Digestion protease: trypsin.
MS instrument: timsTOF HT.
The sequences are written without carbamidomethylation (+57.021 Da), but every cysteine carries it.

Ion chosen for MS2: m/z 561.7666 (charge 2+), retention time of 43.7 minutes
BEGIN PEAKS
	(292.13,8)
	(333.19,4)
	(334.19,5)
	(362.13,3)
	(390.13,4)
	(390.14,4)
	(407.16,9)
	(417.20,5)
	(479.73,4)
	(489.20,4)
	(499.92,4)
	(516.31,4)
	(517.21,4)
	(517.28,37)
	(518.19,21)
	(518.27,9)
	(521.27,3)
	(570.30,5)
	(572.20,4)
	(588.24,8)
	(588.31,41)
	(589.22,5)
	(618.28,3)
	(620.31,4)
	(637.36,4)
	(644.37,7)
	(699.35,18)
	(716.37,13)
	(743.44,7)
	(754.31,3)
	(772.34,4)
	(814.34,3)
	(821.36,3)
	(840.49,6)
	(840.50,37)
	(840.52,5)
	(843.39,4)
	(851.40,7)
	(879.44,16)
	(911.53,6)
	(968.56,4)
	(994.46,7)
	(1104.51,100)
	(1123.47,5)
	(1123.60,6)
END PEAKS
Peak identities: y2 +WK = 333.19; y4 +PS = 517.28; y5 +A = 588.31; y6 +Q = 716.37; y7 +Y = 879.44; y8 +D = 994.46; b3 +QDY = 407.16; y5-H2O = 570.30; y6-NH3 = 699.35; b3-NH3 = 390.13; b4-H2O = 517.21; b4-NH3 = 518.19; b5-H2O = 588.24; b5-NH3 = 589.22; int. YQ = 292.13
Matches: {"QDYQAPSWK": "almost certain, 99%"}
Modifications: none
Molecular formula: C51H71N13O16
Monoisotopic mass: 1121.5142 Da
Bond coverage: 6 of 8
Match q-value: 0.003
Protein match: Tail fiber protein (A0A6M4B7C7)
Measured neutral mass: 1121.519 Da
Peptide ends: one end was not made by the enzyme